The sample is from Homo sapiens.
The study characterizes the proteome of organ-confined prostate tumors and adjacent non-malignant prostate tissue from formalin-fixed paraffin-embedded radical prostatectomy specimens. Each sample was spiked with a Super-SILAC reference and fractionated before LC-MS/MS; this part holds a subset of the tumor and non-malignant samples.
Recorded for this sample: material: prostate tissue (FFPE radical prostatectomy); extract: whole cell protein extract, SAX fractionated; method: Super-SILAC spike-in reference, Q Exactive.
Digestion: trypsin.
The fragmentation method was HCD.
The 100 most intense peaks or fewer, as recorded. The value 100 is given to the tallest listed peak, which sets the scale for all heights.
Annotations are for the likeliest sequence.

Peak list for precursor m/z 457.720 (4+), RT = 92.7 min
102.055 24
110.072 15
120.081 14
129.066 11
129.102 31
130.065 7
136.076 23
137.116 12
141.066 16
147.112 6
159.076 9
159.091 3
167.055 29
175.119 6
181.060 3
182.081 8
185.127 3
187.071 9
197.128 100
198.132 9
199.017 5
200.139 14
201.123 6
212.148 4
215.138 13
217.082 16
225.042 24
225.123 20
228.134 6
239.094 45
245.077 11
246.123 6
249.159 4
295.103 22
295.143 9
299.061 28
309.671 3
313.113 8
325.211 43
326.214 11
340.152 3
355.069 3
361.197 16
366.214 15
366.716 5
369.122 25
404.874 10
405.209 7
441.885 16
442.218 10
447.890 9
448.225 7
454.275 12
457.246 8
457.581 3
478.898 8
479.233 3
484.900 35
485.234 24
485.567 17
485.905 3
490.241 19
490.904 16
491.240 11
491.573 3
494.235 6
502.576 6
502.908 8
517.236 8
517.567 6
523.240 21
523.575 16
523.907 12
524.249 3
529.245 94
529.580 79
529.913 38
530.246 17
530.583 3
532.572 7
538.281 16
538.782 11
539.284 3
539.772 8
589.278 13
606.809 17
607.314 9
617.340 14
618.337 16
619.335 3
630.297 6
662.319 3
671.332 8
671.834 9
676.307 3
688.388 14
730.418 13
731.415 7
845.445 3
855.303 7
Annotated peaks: 529.245 [y12+++], 529.580 [y12+++ M+1], 529.913 [y12+++ M+2], 102.055 [a1+], 225.123 [b2-H2O+], 490.241 [y3+], 530.246 [y12+++ M+3], 606.809 [y9++], 618.337 [y4+], 490.904 [y11+++], 361.197 [y2+], 538.281 [y8++], 366.214 [y5++], 110.072 [H immonium], 215.138 [a2+], 491.240 [y11+++ M+1], 538.782 [y8++ M+1], 404.874 [y9+++], 607.314 [y9++ M+1], 671.834 [y10++ M+1], 447.890 [y10+++], 671.332 [y10++], 405.209 [y9+++ M+1], 448.225 [y10+++ M+1], 175.119 [y1+], 366.716 [y5++ M+1], 340.152 [b3-H2O+], 491.573 [y11+++ M+2], 662.319 [y10-H2O++], 619.335 [y4+ M+1], 309.671 [y4++], 159.091 [W immonium], 539.284 [y8++ M+2]
Candidate: ELDEEHSQELKEWR, 0.99
PTMs: none
Elemental formula: C78H118N22O29
Theoretical neutral mass: 1826.8435 Da
Share of listed intensity explained: 37%
Taxon: Homo sapiens